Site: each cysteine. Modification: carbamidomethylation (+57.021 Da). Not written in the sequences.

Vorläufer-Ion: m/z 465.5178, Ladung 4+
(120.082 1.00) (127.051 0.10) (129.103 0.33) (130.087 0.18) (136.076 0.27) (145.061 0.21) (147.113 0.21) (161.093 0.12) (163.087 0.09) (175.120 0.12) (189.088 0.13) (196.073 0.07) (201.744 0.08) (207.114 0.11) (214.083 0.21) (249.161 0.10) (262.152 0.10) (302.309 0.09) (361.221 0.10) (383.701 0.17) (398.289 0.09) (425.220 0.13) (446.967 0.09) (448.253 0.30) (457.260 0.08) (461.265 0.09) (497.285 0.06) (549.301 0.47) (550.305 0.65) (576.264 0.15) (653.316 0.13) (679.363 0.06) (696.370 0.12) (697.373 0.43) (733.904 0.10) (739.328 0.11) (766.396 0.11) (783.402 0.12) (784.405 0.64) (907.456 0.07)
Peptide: IRKPTLDKPSSENFVK
Chance of being right: 0.90
Competing matches: none
Modifications: none
Elemental formula: C83H139N23O25
Precursor mass error: +5.8 ppm
Matched intensity: 27%
Bond coverage: 4 of 15
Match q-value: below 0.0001
Protein: Very-long-chain 3-oxoacyl-CoA reductase (HSD17B12, F6RBM0)
Neutral mass: 1858.042 Da
Order taken from the database: I1-K3, P4-K8, P9-N13, F14-V15
Annotation: Imm-F at 120.082, y1-H2O at 129.103, y1 at 147.113, y1-NH3 at 130.087, b13(2+) at 733.904, b3 at 398.289, precursor-NH3(4+) at 461.265, y8 at 907.456

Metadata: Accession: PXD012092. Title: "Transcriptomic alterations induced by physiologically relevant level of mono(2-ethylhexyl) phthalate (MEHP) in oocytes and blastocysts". The sample under study is from Bos taurus. Sample details: material: in vitro matured oocytes (pool of 200). For digestion, trypsin was used. What were the spectra measured on? Q Exactive.